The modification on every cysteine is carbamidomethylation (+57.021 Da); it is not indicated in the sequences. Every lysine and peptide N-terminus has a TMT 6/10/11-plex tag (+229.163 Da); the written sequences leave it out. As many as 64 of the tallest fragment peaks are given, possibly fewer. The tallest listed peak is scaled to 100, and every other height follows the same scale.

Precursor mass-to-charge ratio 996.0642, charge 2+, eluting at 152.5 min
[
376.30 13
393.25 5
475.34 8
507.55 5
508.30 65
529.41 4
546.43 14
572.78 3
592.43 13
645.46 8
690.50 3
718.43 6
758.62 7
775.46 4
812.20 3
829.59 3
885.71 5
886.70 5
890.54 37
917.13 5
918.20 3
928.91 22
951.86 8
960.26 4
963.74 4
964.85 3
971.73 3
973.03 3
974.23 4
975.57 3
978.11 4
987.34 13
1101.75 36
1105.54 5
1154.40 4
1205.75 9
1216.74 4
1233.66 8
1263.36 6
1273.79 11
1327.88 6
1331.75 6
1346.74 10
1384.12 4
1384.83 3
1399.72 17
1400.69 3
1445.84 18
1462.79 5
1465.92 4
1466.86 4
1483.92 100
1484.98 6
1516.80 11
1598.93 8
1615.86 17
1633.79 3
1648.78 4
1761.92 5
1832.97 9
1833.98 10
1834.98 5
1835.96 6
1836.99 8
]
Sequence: YDPLGDNTGALVAVK
Reliability: 0.99
Elemental formula: C84[13C]8H149N19[15N]2O27
Bonds covered: 12 of 14
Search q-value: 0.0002
Organism: Homo sapiens
Measured neutral mass: 1990.114 Da
Fragment matches: 376.30 = y1; 393.25 = b1; 475.34 = y2; 508.30 = b2; 529.41 = y3-NH3; 546.43 = y3; 645.46 = y4; 690.50 = a4; 718.43 = b4; 758.62 = y5; 775.46 = b5; 829.59 = y6; 886.70 = y7; 890.54 = b6; 987.34 = parent-H2O++; 1101.75 = y9; 1105.54 = b8; 1216.74 = y10; 1233.66 = b10; 1273.79 = y11; 1346.74 = b11; 1445.84 = b12; 1465.92 = y13-H2O; 1466.86 = y13-NH3; 1483.92 = y13; 1484.98 = y13 13C; 1516.80 = b13; 1598.93 = y14; 1615.86 = b14

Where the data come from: Organism(s): Homo sapiens. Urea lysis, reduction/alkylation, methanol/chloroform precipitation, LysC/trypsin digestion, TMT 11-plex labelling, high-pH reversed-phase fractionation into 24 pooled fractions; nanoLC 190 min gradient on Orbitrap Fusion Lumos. Recorded for this sample: run type: fraction series; strain: Jurkat; material: cells; health: T-cell acute lymphoblastic leukemia cell line; time: 4 hours; tmt channels: vehicle (DMSO) x3, ALV1 1 µM, ALV2 1 µM; fraction: 24. Peptides were generated by digestion with trypsin. For these measurements the instrument was Orbitrap Fusion Lumos and fragmentation was done by CID. Fragment masses are of low resolution, good to about 0.5 m/z.